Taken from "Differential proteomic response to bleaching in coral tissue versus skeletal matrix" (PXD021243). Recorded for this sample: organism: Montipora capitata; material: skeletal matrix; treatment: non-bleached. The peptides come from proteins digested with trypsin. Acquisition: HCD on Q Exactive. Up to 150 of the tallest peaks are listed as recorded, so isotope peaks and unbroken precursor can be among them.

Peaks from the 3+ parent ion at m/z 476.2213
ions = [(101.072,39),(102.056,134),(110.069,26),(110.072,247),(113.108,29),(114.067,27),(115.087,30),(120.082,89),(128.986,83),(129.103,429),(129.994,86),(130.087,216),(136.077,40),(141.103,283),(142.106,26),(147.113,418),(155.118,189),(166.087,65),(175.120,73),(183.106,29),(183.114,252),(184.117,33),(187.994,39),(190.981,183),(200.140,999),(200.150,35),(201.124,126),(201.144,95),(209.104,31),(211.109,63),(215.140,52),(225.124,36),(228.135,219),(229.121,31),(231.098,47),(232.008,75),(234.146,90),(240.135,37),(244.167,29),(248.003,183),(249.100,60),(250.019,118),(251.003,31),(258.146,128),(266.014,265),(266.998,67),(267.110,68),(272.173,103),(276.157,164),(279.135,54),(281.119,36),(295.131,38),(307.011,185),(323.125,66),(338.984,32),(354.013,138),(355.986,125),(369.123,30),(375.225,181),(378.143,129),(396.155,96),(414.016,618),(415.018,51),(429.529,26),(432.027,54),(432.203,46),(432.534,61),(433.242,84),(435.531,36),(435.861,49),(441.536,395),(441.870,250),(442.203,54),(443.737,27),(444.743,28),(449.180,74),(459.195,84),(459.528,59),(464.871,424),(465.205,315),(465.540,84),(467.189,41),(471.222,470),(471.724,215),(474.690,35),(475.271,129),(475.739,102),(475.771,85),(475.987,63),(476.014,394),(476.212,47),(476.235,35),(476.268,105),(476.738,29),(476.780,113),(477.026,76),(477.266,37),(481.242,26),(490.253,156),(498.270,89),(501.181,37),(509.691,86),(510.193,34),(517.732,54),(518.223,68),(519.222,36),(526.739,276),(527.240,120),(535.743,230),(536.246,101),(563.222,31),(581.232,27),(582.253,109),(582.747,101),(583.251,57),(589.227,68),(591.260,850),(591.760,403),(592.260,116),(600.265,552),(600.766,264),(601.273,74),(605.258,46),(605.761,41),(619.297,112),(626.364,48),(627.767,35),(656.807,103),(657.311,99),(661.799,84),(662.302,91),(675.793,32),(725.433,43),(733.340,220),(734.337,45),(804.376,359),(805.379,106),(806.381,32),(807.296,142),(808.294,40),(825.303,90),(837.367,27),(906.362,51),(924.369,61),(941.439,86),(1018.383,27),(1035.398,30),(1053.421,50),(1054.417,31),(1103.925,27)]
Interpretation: NIEEHANEDVEK - 0.99
Molecular formula: C58H91N17O25
Calculated monoisotopic mass: 1425.6372 Da
Explained intensity: 48%
Residues whose order the peaks leave open: none
Fragment annotation:
imm E 102.056
imm H 110.072
y1-H2O 129.103
y1-NH3 130.087
y1 147.113
a2 200.140
int. VE-CO 201.124
a2 13C 201.144
int. HA 209.104
b2-NH3 211.109
b2 228.135
int. VE 229.121
int. EH-H2O 249.100
y2-H2O 258.146
int. EH 267.110
y2 276.157
y3 375.225
int. EEH-H2O 378.143
int. EEH 396.155
int. EEHA 467.189
y8++ 471.222
y8++ 13C 471.724
y4 490.253
y9-H2O++ 526.739
y9-H2O++ 13C 527.240
y9++ 535.743
y9++ 13C 536.246
y10-H2O++ 591.260
y10-H2O++ 13C 591.760
y10-H2O++ 13C2 592.260
y10++ 600.265
y10++ 13C 600.766
y5 619.297
y11++ 656.807
y11++ 13C 657.311
y6 733.340
y6 13C 734.337
y7 804.376
y7 13C 805.379
y7 13C2 806.381
y8 941.439
b9-NH3 1035.398